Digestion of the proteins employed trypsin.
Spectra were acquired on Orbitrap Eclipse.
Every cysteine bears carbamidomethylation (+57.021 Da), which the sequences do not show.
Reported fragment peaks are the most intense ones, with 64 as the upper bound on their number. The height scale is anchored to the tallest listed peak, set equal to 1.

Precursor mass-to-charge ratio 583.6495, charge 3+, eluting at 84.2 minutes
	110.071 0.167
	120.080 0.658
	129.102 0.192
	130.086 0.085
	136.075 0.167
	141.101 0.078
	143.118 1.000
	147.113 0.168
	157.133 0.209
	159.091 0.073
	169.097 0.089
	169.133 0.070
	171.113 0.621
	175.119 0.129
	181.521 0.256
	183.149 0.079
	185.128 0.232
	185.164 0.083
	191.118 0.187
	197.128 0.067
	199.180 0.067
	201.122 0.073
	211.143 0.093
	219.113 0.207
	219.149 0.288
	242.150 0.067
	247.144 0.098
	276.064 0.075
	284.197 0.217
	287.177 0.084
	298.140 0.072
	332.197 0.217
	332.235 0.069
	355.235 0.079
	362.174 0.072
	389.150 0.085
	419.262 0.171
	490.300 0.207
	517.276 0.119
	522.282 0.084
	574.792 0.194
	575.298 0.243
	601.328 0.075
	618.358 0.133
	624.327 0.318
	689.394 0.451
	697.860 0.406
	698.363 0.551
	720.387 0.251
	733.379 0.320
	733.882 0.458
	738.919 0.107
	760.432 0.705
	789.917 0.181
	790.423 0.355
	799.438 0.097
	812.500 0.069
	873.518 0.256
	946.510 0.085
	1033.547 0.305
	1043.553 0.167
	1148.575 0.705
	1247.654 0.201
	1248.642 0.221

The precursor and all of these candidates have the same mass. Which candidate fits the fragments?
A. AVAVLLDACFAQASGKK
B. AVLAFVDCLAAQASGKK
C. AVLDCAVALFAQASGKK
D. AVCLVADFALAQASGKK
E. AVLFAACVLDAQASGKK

Best fit: B

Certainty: 99%
Fragment annotation: 147.113 -> y1, 419.262 -> y4, 490.300 -> y5, 618.358 -> y6, 689.394 -> y7, 760.432 -> y8, 873.518 -> y9, 1033.547 -> y10, 517.276 -> y10(2+), 1148.575 -> y11, 574.792 -> y11(2+), 1247.654 -> y12, 624.327 -> y12(2+), 697.860 -> y13(2+), 733.379 -> y14(2+), 789.917 -> y15(2+), 171.113 -> b2, 284.197 -> b3, 355.235 -> b4, 129.102 -> y1-H2O, 130.086 -> y1-NH3, 601.328 -> y6-NH3, 143.118 -> a2, 157.133 -> LA-CO internal, 185.128 -> LA internal, 191.118 -> AF-CO internal, 219.113 -> AF internal, 219.149 -> FV-CO internal, 247.144 -> FV internal, 276.064 -> DC internal, 332.197 -> LAF internal, 362.174 -> FVD internal, 389.150 -> DCL internal, 120.080 -> immonium F, 575.298 -> y11(2+) M+1, 698.363 -> y13(2+) M+1, 733.882 -> y14(2+) M+1